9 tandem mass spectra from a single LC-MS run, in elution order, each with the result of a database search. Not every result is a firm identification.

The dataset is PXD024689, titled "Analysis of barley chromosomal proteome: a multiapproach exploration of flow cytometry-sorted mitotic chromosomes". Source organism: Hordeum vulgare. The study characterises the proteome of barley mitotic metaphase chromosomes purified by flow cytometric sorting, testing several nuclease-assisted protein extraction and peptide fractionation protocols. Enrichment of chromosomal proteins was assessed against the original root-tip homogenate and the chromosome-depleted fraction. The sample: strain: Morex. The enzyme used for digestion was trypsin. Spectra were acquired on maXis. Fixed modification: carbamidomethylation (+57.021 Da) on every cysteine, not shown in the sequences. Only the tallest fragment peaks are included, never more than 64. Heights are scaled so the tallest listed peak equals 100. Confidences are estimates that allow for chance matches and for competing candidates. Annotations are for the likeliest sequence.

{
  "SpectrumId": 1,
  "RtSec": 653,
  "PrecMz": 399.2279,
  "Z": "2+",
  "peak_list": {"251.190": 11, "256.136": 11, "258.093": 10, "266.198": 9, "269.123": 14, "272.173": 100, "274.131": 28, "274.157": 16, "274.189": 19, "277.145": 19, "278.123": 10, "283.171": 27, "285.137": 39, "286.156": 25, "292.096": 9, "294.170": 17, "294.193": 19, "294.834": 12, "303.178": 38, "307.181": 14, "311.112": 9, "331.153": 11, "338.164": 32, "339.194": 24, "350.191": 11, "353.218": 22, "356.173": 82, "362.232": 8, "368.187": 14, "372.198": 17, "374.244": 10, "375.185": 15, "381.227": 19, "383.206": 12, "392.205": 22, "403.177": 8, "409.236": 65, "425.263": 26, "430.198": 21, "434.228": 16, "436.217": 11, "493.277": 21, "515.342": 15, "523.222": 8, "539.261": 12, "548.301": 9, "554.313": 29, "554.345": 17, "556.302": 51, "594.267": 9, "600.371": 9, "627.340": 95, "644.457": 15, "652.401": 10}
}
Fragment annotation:
y2: 272.173
y3: 409.236
y4: 556.302
y5: 627.340
y3-NH3: 392.205
int(AFH): 356.173
Top hit: GLAFHPR
ID confidence: 0.70
Close rivals: none of these [0.30]

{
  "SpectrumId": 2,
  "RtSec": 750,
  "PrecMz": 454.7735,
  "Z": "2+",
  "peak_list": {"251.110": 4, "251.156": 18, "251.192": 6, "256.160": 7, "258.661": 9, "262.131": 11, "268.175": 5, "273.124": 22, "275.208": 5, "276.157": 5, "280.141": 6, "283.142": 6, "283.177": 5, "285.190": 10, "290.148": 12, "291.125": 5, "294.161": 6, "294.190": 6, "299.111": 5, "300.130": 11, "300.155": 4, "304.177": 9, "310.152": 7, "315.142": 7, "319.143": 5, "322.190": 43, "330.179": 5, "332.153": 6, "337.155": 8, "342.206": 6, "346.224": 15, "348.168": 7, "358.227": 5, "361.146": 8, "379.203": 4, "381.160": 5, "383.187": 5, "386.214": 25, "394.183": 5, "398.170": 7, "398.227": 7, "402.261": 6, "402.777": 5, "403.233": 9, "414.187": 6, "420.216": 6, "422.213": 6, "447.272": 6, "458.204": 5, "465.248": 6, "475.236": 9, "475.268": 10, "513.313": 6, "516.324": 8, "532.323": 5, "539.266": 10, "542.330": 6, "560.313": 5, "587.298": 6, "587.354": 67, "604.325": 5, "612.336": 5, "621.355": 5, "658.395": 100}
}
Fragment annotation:
y2: 290.148
y3: 403.233
y4: 516.324
y4^2+: 258.661
y5: 587.354
y6: 658.395
y7^2+: 398.227
b2: 251.156
b3: 322.190
y2-NH3: 273.124
y3-NH3: 386.214
b3-H2O: 304.177
a3: 294.190
int(HAA): 280.141
int(LID): 342.206
Top hit: LHAALIDR
ID confidence: 0.90
Elemental formula: C40H69N13O11
Monoisotopic mass: 907.5240 Da
Precursor error: +9.3 ppm

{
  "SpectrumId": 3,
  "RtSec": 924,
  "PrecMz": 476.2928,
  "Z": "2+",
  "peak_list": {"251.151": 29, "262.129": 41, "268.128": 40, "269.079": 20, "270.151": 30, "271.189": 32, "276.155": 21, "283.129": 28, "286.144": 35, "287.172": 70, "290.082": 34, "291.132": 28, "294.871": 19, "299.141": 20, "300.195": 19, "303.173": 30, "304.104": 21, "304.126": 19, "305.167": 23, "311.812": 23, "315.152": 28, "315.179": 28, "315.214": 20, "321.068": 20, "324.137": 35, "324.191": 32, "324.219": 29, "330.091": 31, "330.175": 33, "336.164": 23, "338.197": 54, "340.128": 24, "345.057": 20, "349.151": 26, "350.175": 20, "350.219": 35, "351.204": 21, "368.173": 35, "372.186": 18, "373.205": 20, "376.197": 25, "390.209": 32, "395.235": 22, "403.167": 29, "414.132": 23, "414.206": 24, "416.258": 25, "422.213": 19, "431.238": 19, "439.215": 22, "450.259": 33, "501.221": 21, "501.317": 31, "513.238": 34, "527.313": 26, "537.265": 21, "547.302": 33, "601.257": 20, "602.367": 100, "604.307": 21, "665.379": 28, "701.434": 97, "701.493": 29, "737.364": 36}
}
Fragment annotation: none made
Top hit: no peptide assigned

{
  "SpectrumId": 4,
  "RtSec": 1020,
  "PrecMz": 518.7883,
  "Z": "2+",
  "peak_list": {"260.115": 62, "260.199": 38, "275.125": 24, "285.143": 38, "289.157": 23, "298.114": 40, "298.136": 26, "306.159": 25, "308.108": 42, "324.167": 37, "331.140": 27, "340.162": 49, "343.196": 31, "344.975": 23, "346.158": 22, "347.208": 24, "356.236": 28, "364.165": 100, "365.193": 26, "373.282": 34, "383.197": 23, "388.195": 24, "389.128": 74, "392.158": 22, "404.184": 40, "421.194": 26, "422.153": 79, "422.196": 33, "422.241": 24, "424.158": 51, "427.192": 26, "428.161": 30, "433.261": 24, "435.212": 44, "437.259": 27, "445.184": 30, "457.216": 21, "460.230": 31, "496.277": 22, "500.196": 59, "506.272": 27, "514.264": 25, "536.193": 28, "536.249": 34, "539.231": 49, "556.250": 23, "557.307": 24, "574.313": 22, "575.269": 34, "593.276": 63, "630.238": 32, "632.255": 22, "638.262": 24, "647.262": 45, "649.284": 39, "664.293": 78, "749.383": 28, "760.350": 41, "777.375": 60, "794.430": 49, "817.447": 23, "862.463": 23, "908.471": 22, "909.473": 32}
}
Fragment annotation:
y2: 260.199
y3: 373.282
y6: 794.430
y7: 908.471
b5: 664.293
b6: 777.375
b3-NH3: 340.162
b4-NH3: 500.196
b5-NH3: 647.262
b6-NH3: 760.350
a6: 749.383
int(NNC): 389.128
int(CFL): 421.194
int(NCF): 422.153
int(NNCF): 536.193
Top hit: KNNCFLIK
ID confidence: 0.40
Close rivals: none of these [0.60]

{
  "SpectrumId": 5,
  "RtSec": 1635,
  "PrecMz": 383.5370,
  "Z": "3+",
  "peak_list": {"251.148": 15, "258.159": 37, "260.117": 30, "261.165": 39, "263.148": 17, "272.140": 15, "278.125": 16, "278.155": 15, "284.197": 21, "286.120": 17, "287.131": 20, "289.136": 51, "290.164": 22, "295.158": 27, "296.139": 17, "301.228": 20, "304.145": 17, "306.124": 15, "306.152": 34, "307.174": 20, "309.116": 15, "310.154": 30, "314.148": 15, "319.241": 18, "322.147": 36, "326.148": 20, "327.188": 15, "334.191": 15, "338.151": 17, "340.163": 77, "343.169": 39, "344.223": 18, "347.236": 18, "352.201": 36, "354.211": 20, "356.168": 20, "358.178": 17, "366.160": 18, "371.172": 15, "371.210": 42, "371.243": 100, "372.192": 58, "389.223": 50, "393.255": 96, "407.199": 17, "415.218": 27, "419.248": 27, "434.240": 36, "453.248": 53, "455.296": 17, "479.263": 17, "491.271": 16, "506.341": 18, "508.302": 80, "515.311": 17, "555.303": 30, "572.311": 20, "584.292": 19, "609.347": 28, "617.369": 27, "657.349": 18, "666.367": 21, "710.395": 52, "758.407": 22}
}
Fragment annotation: none made
Top hit: none found

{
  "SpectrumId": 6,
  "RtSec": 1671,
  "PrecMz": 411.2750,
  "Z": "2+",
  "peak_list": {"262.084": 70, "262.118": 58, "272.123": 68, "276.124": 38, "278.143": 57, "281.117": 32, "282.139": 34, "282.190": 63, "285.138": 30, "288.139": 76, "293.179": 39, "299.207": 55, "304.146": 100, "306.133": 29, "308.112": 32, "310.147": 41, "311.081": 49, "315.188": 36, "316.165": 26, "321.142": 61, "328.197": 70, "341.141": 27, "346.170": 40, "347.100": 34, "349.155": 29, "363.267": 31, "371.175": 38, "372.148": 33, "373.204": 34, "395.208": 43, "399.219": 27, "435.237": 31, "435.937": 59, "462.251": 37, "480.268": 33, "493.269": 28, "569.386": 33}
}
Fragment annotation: none made
Top hit: unassigned

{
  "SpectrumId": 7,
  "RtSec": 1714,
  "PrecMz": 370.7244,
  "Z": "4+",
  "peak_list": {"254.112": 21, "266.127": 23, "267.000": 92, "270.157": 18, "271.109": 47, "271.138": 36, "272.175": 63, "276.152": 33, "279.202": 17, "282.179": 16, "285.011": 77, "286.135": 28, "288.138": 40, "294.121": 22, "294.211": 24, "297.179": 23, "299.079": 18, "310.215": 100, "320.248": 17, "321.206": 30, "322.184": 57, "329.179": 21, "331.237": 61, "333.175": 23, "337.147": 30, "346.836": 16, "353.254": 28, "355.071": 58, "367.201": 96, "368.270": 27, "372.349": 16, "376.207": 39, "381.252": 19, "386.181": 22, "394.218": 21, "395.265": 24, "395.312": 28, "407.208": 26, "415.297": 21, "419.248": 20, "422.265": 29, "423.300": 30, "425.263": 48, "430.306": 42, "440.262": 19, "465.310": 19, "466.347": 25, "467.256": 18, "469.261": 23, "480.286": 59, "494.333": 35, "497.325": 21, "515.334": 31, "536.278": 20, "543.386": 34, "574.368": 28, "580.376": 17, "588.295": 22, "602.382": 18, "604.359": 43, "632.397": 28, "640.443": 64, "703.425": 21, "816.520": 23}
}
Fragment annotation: none made
Top hit: not identified

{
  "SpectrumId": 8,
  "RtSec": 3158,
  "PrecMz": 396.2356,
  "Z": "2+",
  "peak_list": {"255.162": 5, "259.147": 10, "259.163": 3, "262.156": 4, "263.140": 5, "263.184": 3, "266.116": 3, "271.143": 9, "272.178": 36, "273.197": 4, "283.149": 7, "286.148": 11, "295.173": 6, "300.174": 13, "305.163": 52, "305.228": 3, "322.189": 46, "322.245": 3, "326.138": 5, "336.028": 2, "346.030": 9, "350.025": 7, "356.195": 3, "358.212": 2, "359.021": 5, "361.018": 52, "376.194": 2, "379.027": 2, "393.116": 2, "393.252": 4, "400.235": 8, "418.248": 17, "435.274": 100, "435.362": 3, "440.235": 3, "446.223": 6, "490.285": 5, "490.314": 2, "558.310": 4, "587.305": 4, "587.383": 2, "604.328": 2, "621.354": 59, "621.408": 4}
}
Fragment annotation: none made
Top hit: no confident match

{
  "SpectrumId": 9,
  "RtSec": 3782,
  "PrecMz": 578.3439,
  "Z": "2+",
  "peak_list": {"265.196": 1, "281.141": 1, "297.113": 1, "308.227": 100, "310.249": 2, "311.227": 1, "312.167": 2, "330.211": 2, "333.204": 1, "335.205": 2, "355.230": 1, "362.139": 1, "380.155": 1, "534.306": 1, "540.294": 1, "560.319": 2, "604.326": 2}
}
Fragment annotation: none made
Top hit: not identified